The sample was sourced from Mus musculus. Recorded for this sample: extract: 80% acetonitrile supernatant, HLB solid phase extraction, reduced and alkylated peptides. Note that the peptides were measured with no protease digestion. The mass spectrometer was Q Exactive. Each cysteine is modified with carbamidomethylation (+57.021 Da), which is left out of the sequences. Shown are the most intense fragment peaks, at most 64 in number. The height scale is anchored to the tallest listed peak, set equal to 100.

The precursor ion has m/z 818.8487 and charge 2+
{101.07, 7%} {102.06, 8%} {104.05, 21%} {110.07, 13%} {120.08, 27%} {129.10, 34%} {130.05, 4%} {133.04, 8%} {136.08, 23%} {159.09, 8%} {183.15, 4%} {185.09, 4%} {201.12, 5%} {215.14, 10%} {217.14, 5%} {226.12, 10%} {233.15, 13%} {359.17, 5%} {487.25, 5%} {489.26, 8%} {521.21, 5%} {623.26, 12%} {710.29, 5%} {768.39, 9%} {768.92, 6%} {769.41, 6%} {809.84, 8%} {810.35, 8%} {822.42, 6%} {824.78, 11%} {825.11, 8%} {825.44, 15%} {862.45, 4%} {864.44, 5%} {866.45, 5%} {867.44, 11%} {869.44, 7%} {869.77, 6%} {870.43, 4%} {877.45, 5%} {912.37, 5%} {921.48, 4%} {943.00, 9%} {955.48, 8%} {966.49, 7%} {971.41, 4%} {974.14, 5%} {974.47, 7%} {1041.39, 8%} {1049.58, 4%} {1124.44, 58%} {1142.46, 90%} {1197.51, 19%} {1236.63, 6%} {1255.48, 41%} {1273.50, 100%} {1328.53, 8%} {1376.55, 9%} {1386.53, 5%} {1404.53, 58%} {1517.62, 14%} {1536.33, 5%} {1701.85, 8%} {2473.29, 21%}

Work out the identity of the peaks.
* 101.07 = immonium Q
* 102.06 = y1-H2O
* 104.05 = immonium M
* 110.07 = immonium H
* 185.09 = b2
* 215.14 = y2-H2O
* 233.15 = y2
* 521.21 = b9++
* 710.29 = b6
* 809.84 = precursor-H2O++
* 912.37 = b8
* 1124.44 = b10-H2O
* 1142.46 = b10
* 1255.48 = b11-H2O
* 1273.50 = b11
* 1386.53 = b12-H2O
* 1404.53 = b12
* 1517.62 = b13

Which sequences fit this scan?
PSQMEHAMETMMLT
Estimated probability: 0.99

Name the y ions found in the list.
y2.

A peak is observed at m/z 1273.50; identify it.
At m/z 1273.50 the ion is b11, which denotes the first 11 residues (PSQMEHAMETM), charge 1+.

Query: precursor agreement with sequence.
The error is +3.9 ppm relative to the theoretical m/z of 818.8455.

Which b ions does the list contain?
b2, b6, b8, b9, b10, b11, b12 and b13.